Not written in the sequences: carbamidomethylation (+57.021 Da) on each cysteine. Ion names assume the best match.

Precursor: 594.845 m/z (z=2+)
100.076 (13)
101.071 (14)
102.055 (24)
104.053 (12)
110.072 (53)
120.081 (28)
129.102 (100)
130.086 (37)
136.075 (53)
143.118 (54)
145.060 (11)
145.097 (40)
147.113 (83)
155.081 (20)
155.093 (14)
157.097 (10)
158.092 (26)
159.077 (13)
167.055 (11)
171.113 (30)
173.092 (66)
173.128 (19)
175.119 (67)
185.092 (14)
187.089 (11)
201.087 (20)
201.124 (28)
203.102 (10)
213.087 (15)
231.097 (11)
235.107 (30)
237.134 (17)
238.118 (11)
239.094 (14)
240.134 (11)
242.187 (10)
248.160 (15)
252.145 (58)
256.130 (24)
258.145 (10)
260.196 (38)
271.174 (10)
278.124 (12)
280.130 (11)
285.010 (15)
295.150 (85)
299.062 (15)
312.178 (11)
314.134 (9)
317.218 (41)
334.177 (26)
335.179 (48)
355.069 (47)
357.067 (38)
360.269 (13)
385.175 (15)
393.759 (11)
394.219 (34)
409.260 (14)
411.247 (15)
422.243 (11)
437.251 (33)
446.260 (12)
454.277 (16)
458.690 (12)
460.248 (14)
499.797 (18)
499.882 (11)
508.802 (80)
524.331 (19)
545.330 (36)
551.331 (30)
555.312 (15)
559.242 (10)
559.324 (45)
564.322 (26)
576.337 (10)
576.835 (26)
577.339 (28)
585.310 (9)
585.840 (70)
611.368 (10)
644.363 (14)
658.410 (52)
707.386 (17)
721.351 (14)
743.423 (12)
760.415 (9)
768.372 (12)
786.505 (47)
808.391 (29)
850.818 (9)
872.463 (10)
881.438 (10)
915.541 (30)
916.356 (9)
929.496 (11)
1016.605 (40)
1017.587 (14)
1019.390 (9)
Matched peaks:
immonium E	102.055
y1-H2O	129.102
y1-NH3	130.086
a2	145.097
y1	147.113
b2-H2O	155.081
b2	173.092
y2-H2O	242.187
b3-H2O	256.130
y2	260.196
y3	317.218
b4-H2O	385.175
y7 2+	393.759
y4	446.260
y9-H2O 2+	499.797
y9 2+	508.802
y5	545.330
y10 2+	559.324
precursor-H2O 2+	585.840
b6	644.363
y6	658.410
b7	743.423
y7	786.505
b8	872.463
y8	915.541
b9	929.496
y9	1016.605
Possible peptides:
* ATTEKIVEGLK | 99%
Mods: none
Molecular formula: C52H93N13O18
Matched intensity: 39%
Bond coverage: 10 of 10
Termini: one end was not made by the enzyme
Order not shown by the fragments: none

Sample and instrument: The biological material was derived from Marchantia polymorpha. Sample conditions: run type: fraction series; material: thallus with rhizoids; pooled conditions: Tak-1, Tak-2, Mpfer-1, Mpmri-1; extract: strong cation exchange fractionation; fraction: SCX fraction 7. Proteolysis was carried out with trypsin. Data were collected with HCD fragmentation on Q Exactive Plus.